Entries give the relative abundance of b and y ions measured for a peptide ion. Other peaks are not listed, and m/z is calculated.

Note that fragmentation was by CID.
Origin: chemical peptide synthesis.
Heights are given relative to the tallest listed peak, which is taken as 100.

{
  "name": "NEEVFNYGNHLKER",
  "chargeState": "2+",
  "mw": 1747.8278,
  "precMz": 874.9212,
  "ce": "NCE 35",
  "x": [304.16, 373.14, 427.24, 432.26, 472.20, 545.34, 565.79, 602.75, 619.27, 639.32, 659.30, 682.40, 688.86, 723.34, 733.32, 753.38, 796.44, 817.90, 853.46, 896.38, 953.40, 1016.53, 1130.57, 1204.50, 1277.64, 1317.59, 1376.71, 1445.68, 1505.75, 1574.72],
  "RelativeIntensity": [5.6, 25.0, 5.6, 13.9, 8.3, 16.7, 2.8, 5.6, 2.8, 19.4, 5.6, 36.1, 36.1, 11.1, 5.6, 27.8, 22.2, 27.8, 100.0, 5.6, 5.6, 25.0, 36.1, 8.3, 41.7, 8.3, 11.1, 13.9, 5.6, 5.6],
  "label": ["y2", "b3", "y7++", "y3", "b4", "y4", "y9++", "b10++", "b5", "y10++", "b11++", "y5", "y11++", "b12++", "b6", "y12++", "y6", "y13++", "y7", "b7", "b8", "y8", "y9", "b10", "y10", "b11", "y11", "b12", "y12", "b13"]
}

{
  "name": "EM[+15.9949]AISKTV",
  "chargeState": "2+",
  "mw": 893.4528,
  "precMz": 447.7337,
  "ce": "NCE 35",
  "x": [219.13, 277.09, 347.23, 348.12, 383.21, 389.19, 434.26, 461.21, 547.34, 548.24, 618.38, 676.33, 777.38],
  "RelativeIntensity": [8.0, 4.0, 22.0, 6.0, 5.0, 5.0, 100.0, 3.0, 14.0, 4.0, 24.0, 4.0, 4.0],
  "label": ["y2", "b2", "y3", "b3", "y7++", "b7++", "y4", "b4", "y5", "b5", "y6", "b6", "b7"]
}

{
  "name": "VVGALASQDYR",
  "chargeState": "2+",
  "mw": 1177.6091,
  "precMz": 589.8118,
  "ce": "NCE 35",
  "x": [175.12, 199.14, 256.17, 327.20, 338.18, 426.71, 440.29, 453.21, 462.23, 490.74, 511.32, 540.28, 581.27, 598.36, 668.30, 726.41, 739.34, 841.44, 852.42, 923.46, 980.48, 1004.50],
  "RelativeIntensity": [1.0, 11.0, 7.0, 15.0, 22.0, 2.0, 33.0, 13.0, 1.0, 18.0, 43.0, 16.0, 40.0, 1.0, 82.0, 8.0, 100.0, 16.0, 49.0, 5.0, 61.0, 6.0],
  "label": ["y1", "b2", "b3", "b4", "y2", "y7++", "b5", "y3", "y8++", "y9++", "b6", "y10++", "y4", "b7", "y5", "b8", "y6", "b9", "y7", "y8", "y9", "b10"]
}

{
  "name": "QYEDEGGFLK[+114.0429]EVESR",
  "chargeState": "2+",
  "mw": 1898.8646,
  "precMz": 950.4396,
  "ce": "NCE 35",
  "x": [391.19, 421.17, 487.77, 490.26, 536.20, 561.30, 589.81, 618.32, 619.30, 641.29, 665.24, 682.84, 705.81, 722.26, 740.36, 755.35, 779.28, 804.88, 819.87, 861.44, 863.38, 886.41, 926.35, 974.53, 1039.44, 1121.59, 1178.62, 1235.64, 1281.57, 1364.68, 1410.62, 1479.71, 1509.69, 1608.75, 1638.73, 1725.76],
  "RelativeIntensity": [38.0, 3.0, 1.0, 36.0, 4.0, 2.0, 2.0, 8.0, 100.0, 2.0, 4.0, 37.0, 2.0, 2.0, 25.0, 2.0, 2.0, 19.0, 1.0, 86.0, 3.0, 10.0, 5.0, 59.0, 6.0, 23.0, 24.0, 65.0, 13.0, 27.0, 5.0, 12.0, 7.0, 6.0, 5.0, 2.0],
  "label": ["y3", "b3", "y7++", "y4", "b4", "y8++", "y9++", "y10++", "y5", "b10++", "b5", "y11++", "b11++", "b6", "y12++", "b12++", "b7", "y13++", "b13++", "y6", "b14++", "y14++", "b8", "y7", "b9", "y8", "y9", "y10", "b10", "y11", "b11", "y12", "b12", "y13", "b13", "b14"]
}

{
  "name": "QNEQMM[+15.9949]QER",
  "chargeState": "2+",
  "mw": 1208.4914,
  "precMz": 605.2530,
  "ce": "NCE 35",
  "x": [175.12, 243.11, 304.16, 372.15, 419.68, 432.22, 484.20, 541.22, 579.26, 631.25, 710.30, 778.29, 838.35, 906.34, 967.40, 1035.39],
  "RelativeIntensity": [9.5, 4.8, 28.6, 9.5, 14.3, 71.4, 28.6, 9.5, 100.0, 9.5, 81.0, 9.5, 33.3, 9.5, 38.1, 9.5],
  "label": ["y1", "b2", "y2", "b3", "y6++", "y3", "y7++", "y8++", "y4", "b5", "y5", "b6", "y6", "b7", "y7", "b8"]
}

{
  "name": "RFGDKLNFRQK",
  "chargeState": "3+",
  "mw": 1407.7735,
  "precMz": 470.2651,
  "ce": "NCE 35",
  "x": [147.11, 216.14, 275.17, 289.67, 302.66, 304.18, 346.70, 359.21, 361.20, 403.24, 416.23, 431.27, 476.23, 489.76, 524.80, 553.31, 567.81, 578.34, 604.32, 626.84, 631.84, 692.38, 717.40, 805.47],
  "RelativeIntensity": [4.3, 1.4, 2.9, 2.9, 2.9, 7.1, 24.3, 48.6, 11.4, 82.9, 12.9, 14.3, 100.0, 4.3, 1.4, 2.9, 30.0, 35.7, 60.0, 10.0, 24.3, 70.0, 8.6, 20.0],
  "label": ["y1", "y3++", "y2", "y4++", "b5++", "b2", "y5++", "b6++", "b3", "y6++", "b7++", "y3", "b4", "b8++", "y8++", "y9++", "b9++", "y4", "b5", "y10++", "b10++", "y5", "b6", "y6"]
}

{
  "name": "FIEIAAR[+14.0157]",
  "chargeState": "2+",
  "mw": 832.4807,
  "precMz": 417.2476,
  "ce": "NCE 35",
  "x": [189.13, 260.17, 261.16, 331.21, 390.20, 444.29, 503.29, 573.34, 574.32, 686.42],
  "RelativeIntensity": [6.0, 5.0, 42.0, 13.0, 13.0, 18.0, 6.0, 100.0, 24.0, 2.0],
  "label": ["y1", "y2", "b2", "y3", "b3", "y4", "b4", "y5", "b5", "y6"]
}

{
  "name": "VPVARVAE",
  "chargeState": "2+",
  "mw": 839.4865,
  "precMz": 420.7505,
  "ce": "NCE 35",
  "x": [148.06, 197.13, 219.10, 296.20, 322.69, 347.22, 371.22, 474.27, 545.30, 622.40, 644.37, 693.44, 741.43],
  "RelativeIntensity": [2.0, 9.0, 1.0, 3.0, 5.0, 6.0, 100.0, 2.0, 13.0, 2.0, 26.0, 4.0, 8.0],
  "label": ["y1", "b2", "y2", "b3", "y6++", "b7++", "y7++", "y4", "y5", "b6", "y6", "b7", "y7"]
}

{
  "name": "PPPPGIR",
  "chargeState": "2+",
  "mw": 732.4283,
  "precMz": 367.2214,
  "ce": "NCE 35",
  "x": [175.12, 195.11, 221.64, 270.17, 318.70, 345.22, 442.28, 539.33, 559.32, 636.38],
  "RelativeIntensity": [3.0, 9.0, 3.0, 57.0, 100.0, 2.0, 11.0, 53.0, 2.0, 15.0],
  "label": ["y1", "b2", "y4++", "y5++", "y6++", "y3", "y4", "y5", "b6", "y6"]
}

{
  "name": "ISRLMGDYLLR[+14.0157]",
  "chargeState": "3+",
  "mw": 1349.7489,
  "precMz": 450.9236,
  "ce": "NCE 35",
  "x": [189.13, 201.12, 208.15, 235.66, 289.69, 301.18, 302.22, 329.69, 347.20, 357.22, 375.71, 387.20, 415.30, 441.23, 468.73, 470.31, 497.77, 525.28, 575.82, 578.37, 581.82, 601.35, 619.34, 658.37, 693.39, 750.41, 773.40, 936.46, 1049.54],
  "RelativeIntensity": [10.0, 6.0, 7.0, 2.0, 22.0, 9.0, 100.0, 4.0, 5.0, 5.0, 7.0, 43.0, 93.0, 26.0, 22.0, 4.0, 2.0, 25.0, 25.0, 41.0, 2.0, 19.0, 95.0, 10.0, 8.0, 21.0, 22.0, 18.0, 2.0],
  "label": ["y1", "b2", "y3++", "b4++", "y4++", "b5++", "y2", "b6++", "y5++", "b3", "y6++", "b7++", "y3", "y7++", "b8++", "b4", "y8++", "b9++", "y9++", "y4", "b10++", "b5", "y10++", "b6", "y5", "y6", "b7", "b8", "b9"]
}

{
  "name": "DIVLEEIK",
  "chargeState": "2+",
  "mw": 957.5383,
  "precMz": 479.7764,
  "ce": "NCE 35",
  "x": [229.12, 260.20, 328.19, 365.72, 389.24, 441.27, 518.28, 570.31, 631.37, 699.36, 730.43, 812.44],
  "RelativeIntensity": [35.0, 1.0, 17.0, 4.0, 3.0, 7.0, 12.0, 2.0, 37.0, 2.0, 100.0, 4.0],
  "label": ["b2", "y2", "b3", "y6++", "y3", "b4", "y4", "b5", "y5", "b6", "y6", "b7"]
}

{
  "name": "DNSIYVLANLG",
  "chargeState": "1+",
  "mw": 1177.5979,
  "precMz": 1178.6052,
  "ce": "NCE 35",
  "x": [586.36, 692.33, 749.42, 805.41, 876.45, 990.49, 1063.58, 1103.57],
  "RelativeIntensity": [1.0, 2.0, 2.0, 4.0, 7.0, 9.0, 1.0, 100.0],
  "label": ["y6", "b6", "y7", "b7", "b8", "b9", "y10", "b10"]
}

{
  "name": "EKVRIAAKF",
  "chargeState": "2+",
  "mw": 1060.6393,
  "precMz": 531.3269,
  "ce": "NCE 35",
  "x": [166.09, 258.14, 294.18, 349.22, 357.21, 365.22, 384.74, 402.76, 436.26, 448.79, 466.81, 513.31, 549.34, 626.40, 697.44, 705.44, 768.47, 804.51, 896.57, 932.60],
  "RelativeIntensity": [4.0, 2.0, 5.0, 1.0, 6.0, 7.0, 14.0, 2.0, 3.0, 100.0, 49.0, 50.0, 6.0, 3.0, 17.0, 7.0, 34.0, 10.0, 7.0, 1.0],
  "label": ["y1", "b2", "y2", "b6++", "b3", "y3", "b7++", "y7++", "y4", "b8++", "y8++", "b4", "y5", "b5", "b6", "y6", "b7", "y7", "b8", "y8"]
}